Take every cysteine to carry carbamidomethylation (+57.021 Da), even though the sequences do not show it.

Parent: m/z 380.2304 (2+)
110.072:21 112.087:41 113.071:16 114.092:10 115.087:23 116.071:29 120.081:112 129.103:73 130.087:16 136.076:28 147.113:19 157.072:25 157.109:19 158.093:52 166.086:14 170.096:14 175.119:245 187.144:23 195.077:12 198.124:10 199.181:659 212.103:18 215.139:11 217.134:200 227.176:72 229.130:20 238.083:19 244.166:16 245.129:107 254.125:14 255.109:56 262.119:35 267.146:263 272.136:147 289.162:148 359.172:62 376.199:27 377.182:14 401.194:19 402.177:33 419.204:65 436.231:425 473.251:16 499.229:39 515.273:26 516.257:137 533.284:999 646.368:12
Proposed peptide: LLPFGGR
Conf.: 0.99
Also possible: none found
Mods: none | Molecular formula: C36H58N10O8 | Theoretical neutral mass: 758.4439 Da | Precursor mass error: +3.1 ppm | Intensity explained: 85% | Backbone bonds with an ion: 5 of 6 | Cleavage: one end was not made by the enzyme
Peaks accounted for:
immonium R-NH3	112.087
immonium F	120.081
y1-H2O	157.109
y1-NH3	158.093
y1	175.119
a2	199.181
internal PF-CO	217.134
b2	227.176
internal PF	245.129
internal FGG	262.119
y5^2	267.146
y3-NH3	272.136
y3	289.162
internal PFGG	359.172
y4-NH3	419.204
y4	436.231
y5-NH3	516.257
y5	533.284
y6	646.368

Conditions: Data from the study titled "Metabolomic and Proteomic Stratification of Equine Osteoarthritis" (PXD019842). The sample originates from Equus caballus. Sample conditions: material: synovial fluid; extract: ProteoMiner depleted. The digesting enzyme was trypsin. The spectra were recorded on Q Exactive.